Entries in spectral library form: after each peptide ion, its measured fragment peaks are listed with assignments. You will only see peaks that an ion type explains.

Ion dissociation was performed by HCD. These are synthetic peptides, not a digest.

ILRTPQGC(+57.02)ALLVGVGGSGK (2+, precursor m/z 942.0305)
129.1024  9 y1-H2O
204.1345  8 y2
291.1671  11 y3
348.1882  18 y4
383.2758  7 b3
405.2084  63 y5
504.2762  9 y6
555.8103  15 b10 2+
561.2995  100 y7
660.3671  29 y8
661.8906  11 b12 2+
690.3975  9 b13 2+
709.4331  7 b6
773.4565  21 y9
820.4303  7 y17-NH3 2+
933.0293  44 precursor-H2O 2+
933.5358  56 precursor-H2O 2+ M+1
997.5252  8 b9
1110.6066  34 b10
1195.7070  10 a11
1223.6919  33 b11
1294.7662  12 a12
1322.7621  77 b12
1379.7891  14 b13
1478.8499  40 b14
1500.7942  12 y16
1535.8793  8 b15
1592.9183  8 b16
1679.9453  8 b17
Posterior probability: 0.99

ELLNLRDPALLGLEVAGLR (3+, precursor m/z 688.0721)
175.1188  14 y1
199.1805  12 int(LL-CO)
215.1391  17 a2
227.1753  23 int(LL)
243.1337  20 b2
345.2245  23 y3
416.2618  31 y4
464.2842  29 y9 2+
511.7853  22 b9 2+
515.3293  42 y5
568.3282  41 b10 2+
624.8695  26 b11 2+
644.3751  58 y6
653.3776  37 b12 2+
757.4579  25 y7
814.4751  100 y8
853.9963  20 y16 2+
910.5434  15 y17 2+
927.5574  31 y9
1004.5481  18 b9-H2O
1022.5632  34 b9
1135.6456  33 b10
1305.7493  14 b12
Posterior probability: 0.99